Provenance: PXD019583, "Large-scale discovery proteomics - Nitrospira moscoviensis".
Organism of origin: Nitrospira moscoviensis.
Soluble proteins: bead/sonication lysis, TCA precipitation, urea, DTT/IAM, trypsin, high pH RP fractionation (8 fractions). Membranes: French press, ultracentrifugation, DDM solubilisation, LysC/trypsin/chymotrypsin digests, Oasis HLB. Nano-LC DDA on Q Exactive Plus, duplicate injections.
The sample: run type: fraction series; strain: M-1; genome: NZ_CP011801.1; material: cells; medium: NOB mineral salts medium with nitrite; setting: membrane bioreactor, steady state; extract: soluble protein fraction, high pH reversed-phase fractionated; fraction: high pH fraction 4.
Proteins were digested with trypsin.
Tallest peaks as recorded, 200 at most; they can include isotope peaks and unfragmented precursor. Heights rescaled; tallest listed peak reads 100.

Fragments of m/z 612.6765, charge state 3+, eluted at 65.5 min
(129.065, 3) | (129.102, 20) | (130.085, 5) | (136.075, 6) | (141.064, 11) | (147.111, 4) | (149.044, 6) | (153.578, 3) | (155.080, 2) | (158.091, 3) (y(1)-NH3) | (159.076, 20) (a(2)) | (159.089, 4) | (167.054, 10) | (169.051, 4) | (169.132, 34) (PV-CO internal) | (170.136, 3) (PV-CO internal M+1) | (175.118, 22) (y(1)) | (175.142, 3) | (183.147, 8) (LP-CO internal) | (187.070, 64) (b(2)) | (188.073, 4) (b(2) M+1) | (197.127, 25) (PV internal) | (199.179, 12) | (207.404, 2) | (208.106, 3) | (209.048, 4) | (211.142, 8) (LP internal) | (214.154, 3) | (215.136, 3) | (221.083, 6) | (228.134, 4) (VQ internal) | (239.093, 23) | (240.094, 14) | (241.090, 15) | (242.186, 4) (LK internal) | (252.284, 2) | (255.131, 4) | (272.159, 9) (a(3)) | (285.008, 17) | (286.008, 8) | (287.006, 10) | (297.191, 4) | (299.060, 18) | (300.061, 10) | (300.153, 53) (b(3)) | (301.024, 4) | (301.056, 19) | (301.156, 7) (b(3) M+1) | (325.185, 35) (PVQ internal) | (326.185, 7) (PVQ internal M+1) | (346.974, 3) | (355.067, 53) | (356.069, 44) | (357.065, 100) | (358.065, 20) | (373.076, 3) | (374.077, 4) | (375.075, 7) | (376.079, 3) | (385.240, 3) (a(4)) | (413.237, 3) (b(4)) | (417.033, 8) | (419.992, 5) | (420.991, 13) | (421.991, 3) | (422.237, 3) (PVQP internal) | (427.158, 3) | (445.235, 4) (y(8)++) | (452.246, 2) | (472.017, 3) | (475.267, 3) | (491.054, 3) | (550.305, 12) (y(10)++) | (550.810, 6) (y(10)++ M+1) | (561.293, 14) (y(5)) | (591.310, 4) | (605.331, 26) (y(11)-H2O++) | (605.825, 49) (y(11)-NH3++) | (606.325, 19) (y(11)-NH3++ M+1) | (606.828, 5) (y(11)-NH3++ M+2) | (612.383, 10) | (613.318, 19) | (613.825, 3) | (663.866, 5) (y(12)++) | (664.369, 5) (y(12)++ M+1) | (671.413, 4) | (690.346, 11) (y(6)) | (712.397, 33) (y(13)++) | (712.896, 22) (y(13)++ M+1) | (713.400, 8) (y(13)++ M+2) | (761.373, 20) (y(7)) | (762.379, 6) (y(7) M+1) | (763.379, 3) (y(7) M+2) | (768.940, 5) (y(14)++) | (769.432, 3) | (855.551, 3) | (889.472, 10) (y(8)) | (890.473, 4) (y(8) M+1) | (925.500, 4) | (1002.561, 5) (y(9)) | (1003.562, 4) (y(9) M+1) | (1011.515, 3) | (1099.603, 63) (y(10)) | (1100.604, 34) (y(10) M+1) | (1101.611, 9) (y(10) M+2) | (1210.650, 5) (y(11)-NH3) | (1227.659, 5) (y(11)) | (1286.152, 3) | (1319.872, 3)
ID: GELLPVQPLKAESALDR (prob. 0.99)
Monoisotopic mass: 1835.0153 Da | Precursor error: -4.1 ppm | Explained intensity: 54% | Bonds covered: 12 of 16 | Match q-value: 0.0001 | Protein's organism: Nitrospira moscoviensis | Observed mass: 1835.008 Da | Stretches of unproven order: G1-E2, S13-D16